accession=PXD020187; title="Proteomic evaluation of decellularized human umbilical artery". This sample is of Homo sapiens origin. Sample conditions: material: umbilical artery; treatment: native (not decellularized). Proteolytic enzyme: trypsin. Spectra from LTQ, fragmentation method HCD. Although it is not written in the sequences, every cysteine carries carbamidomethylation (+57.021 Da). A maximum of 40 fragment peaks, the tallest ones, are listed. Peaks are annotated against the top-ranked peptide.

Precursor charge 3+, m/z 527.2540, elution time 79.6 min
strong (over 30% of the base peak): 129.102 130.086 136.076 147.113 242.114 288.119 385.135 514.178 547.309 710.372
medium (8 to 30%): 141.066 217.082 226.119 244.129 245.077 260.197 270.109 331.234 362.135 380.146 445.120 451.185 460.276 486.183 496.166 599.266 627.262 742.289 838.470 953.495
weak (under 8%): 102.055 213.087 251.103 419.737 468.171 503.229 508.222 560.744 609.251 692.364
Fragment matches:
| m/z | ion |
|---|---|
| 129.102 | y_1-H2O+ |
| 136.076 | imm(Y) |
| 147.113 | y_1+ |
| 514.178 | b_5+ |
| 242.114 | a_3+ |
| 385.135 | b_4+ |
| 547.309 | y_5+ |
| 710.372 | y_6+ |
| 130.086 | y_1-NH3+ |
| 288.119 | SEA internal |
| 270.109 | b_3+ |
| 627.262 | b_6+ |
| 217.082 | SE internal |
| 260.197 | y_2+ |
| 742.289 | b_7+ |
| 331.234 | y_3+ |
| 486.183 | a_5+ |
| 599.266 | a_6+ |
| 451.185 | YSEA internal |
| 244.129 | DK internal |
| 245.077 | ED internal |
| 496.166 | b_5-H2O+ |
| 460.276 | y_4+ |
| 141.066 | b_2+ |
| 380.146 | YSE internal |
| 953.495 | y_8+ |
| 838.470 | y_7+ |
| 362.135 | YSE-H2O internal |
| 609.251 | b_6-H2O+ |
| 213.087 | T(-18.01)E internal |
| 692.364 | y_6-H2O+ |
| 251.103 | YS internal |
| 102.055 | imm(E) |
| 508.222 | b_9-H2O++ |
| 419.737 | y_7++ |
| 560.744 | b_10++ |
Rank 1: GT(-18.01)EDELDKYSEALK (prob. 0.45) / GTEDE(-18.01)LDKYSEALK (prob. 0.25) / GTED(-18.01)ELDKYSEALK (prob. 0.15) / something unlisted (prob. 0.15)
Localization is not certain.
Neutral mass: 1578.740 Da